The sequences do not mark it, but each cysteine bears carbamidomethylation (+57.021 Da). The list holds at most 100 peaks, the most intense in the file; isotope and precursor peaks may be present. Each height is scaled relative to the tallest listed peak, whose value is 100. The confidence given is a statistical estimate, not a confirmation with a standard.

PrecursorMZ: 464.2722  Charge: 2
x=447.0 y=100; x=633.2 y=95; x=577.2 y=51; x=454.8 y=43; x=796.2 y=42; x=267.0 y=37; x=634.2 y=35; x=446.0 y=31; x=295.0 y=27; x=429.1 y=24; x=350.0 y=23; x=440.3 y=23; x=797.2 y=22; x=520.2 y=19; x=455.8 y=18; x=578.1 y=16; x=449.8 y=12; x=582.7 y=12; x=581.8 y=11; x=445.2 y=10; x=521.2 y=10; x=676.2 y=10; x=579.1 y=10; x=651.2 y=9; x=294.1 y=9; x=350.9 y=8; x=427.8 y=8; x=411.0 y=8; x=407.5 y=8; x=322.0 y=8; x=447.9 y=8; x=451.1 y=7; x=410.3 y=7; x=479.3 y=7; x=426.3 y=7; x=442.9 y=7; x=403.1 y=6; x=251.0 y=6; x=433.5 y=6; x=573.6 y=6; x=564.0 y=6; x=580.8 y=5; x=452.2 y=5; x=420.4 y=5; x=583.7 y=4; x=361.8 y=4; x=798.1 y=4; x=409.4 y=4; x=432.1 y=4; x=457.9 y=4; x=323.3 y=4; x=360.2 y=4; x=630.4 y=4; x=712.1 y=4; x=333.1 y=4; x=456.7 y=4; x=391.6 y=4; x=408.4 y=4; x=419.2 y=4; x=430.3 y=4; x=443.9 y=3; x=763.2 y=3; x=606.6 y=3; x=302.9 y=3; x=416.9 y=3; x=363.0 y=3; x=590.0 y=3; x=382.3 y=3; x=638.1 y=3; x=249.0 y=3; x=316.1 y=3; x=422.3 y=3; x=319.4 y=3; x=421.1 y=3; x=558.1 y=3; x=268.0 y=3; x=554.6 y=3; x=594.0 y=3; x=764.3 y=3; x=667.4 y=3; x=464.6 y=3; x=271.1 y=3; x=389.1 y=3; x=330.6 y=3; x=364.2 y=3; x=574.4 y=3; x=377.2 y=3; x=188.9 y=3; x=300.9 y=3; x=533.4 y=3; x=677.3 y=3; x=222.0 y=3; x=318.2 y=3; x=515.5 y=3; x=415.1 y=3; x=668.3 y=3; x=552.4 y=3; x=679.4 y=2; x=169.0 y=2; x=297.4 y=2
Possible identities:
  MYLLLFK, probability 0.90
PTMs: none | Elemental formula: C47H74N8O9S | Precursor error: -0.1 ppm | Explained intensity: 30% | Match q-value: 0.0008 | Taxon: Ceratopteris richardii | Order taken from the database: F6-K7
Peak annotations:
633.2  y5
454.8  parent-H2O²⁺
796.2  y6
267.0  a2
295.0  b2
797.2  y6 M+1
520.2  y4
294.1  y2
763.2  b6-H2O

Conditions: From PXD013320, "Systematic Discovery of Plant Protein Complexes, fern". The sample under study is from Ceratopteris richardii. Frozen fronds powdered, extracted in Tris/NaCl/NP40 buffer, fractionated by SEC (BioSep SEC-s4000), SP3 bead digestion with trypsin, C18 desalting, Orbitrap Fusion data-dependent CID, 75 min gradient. Sample details: run type: fraction series; material: frond extract; extract: native extract, size exclusion chromatography. Digestion enzyme: trypsin. Run on Orbitrap Fusion. Fragments were measured at unit resolution, so match them within 0.5 m/z.